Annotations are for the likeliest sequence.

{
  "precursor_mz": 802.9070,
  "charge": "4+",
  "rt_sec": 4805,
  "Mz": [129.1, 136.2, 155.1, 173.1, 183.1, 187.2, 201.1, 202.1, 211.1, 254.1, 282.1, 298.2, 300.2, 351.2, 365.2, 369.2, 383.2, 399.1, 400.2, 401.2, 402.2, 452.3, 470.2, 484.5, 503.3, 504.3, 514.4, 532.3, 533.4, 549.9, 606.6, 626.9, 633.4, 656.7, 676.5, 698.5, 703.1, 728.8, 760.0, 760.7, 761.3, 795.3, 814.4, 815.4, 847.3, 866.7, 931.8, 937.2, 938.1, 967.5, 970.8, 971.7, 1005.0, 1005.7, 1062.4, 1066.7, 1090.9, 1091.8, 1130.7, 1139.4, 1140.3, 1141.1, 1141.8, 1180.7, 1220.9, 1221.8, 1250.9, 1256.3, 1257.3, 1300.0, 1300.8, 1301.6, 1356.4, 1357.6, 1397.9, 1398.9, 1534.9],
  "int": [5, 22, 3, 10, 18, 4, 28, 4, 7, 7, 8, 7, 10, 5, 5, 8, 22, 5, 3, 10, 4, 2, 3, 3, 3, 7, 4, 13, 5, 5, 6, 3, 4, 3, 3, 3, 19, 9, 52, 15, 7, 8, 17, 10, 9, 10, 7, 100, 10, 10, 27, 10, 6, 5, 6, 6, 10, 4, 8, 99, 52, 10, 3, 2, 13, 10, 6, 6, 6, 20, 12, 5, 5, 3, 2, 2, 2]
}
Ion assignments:
- 129.1: y1-H2O
- 136.2: imm Y
- 173.1: a2
- 183.1: b2-H2O
- 201.1: b2
- 282.1: b3-H2O
- 300.2: b3
- 383.2: b4-H2O
- 401.2: b4
- 484.5: y8++
- 503.3: y4
- 698.5: b7
- 760.0: y21+++
- 814.4: y22+++
- 847.3: y15++
- 866.7: y7 or y24+++
- 937.2: y26+++
- 967.5: y8
- 1066.7: y9
- 1090.9: y20++
- 1139.4: y21++
- 1220.9: y22++
- 1250.9: y11
- 1256.3: y23++
- 1300.0: y24++
- 1356.4: y25++
- 1397.9: y12
- 1398.9: y12 13C
- 1534.9: y13
Call: EAVTPLSAYPGDESVASHFALVTAYEDIKK
Match confidence: almost certain
Molecular formula: C145H222N34O48; Calculated monoisotopic mass: 3207.5976 Da; Matched intensity: 58%; Bond coverage: 16 of 29; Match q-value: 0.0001; Source protein: 5-azacytidine-induced protein 2 (Azi2, Q9QYP6); Position in protein: 21-50; Measured neutral mass: 3207.599 Da

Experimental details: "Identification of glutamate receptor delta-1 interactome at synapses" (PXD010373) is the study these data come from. Sample source (organism): Mus musculus. The sample: strain: Swiss; material: brain synaptic membrane fraction; time: postnatal day 15; extract: immunoprecipitation, on-bead tryptic digest. enzyme=trypsin. Precursors were fragmented using HCD; instrument: Orbitrap Fusion Lumos. Fragment m/z values are accurate only to about 0.5.